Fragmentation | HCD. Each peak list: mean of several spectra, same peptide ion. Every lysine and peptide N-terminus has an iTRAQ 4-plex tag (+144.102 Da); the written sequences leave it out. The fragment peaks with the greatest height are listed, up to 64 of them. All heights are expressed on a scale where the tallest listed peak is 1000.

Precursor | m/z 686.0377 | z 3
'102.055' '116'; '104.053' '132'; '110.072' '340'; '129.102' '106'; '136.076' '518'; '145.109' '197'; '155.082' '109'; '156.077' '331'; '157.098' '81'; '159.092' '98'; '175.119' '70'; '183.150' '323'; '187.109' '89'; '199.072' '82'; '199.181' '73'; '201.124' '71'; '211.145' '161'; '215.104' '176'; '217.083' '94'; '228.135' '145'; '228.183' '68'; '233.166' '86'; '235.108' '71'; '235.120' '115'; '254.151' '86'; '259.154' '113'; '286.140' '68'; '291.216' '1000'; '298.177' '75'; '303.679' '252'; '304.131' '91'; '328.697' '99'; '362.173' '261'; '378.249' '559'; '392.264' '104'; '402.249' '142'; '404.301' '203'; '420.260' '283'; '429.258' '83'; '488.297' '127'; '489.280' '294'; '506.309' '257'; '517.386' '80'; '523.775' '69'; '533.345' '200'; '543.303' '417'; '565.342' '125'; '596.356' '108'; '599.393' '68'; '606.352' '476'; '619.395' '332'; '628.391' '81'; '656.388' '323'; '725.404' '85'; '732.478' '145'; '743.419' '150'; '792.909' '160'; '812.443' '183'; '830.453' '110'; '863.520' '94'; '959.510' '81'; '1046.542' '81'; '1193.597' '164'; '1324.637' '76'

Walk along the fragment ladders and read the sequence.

Precursor at m/z 686.0377 and 3+, hence neutral mass 2055.091 Da.

Starting from water plus a proton (19.018), the y series reads from the C-terminus:
y1 291.216: +272.198 = K(+144.10)
y2 378.249: +87.033 = S
y3 506.309: +128.060 = Q
y4 619.395: +113.086 = L/I
y5 732.478: +113.083 = L/I
y6 863.520: +131.042 = M
The whole peptide (MH+) lies 1192.58 above the last y ion, matching a gap that this step does not resolve

b fragments, read from the N-terminus, starting with one proton (1.007):
b? 429.258: +428.251 = a gap, perhaps Q + R, after taking off the terminal +144.10
b? 543.303: +114.045 = N
b? 656.388: +113.085 = L/I
b? 743.419: +87.031 = S
b? 830.453: +87.034 = S
b? 1193.597: +363.144 = a gap that this step does not resolve
b? 1324.637: +131.040 = M

The steps fix <gap 428.251>NLSS<gap 363.144>MLLQSK, where a mass stands for residues that they leave open. I and L are not distinguished.

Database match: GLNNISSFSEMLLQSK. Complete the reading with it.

428.251 = (+144.10)-GLN (calculated 428.251)
363.144 = FSE (calculated 363.143)
Total: 2055.091 Da calculated, 2055.091 Da from the precursor.

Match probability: 99%
Peak assignments: y1+ 291.216; y2+ 378.249; y3+ 506.309; y4+ 619.395; y5+ 732.478; y6+ 863.520; b3+ 429.258; b4+ 543.303; b5+ 656.388; b6+ 743.419; b7+ 830.453; b10+ 1193.597; b11+ 1324.637; y3-H2O+ 488.297; y3-NH3+ 489.280; b6-H2O+ 725.404; b7-H2O+ 812.443; b8-H2O+ 959.510; b9-H2O+ 1046.542; a5+ 628.391; internal-SE-H2O 199.072; internal-IS 201.124; internal-SE 217.083; internal-LN 228.135; internal-SF 235.108; Imm-E 102.055; Imm-M 104.053; tag ion 145.109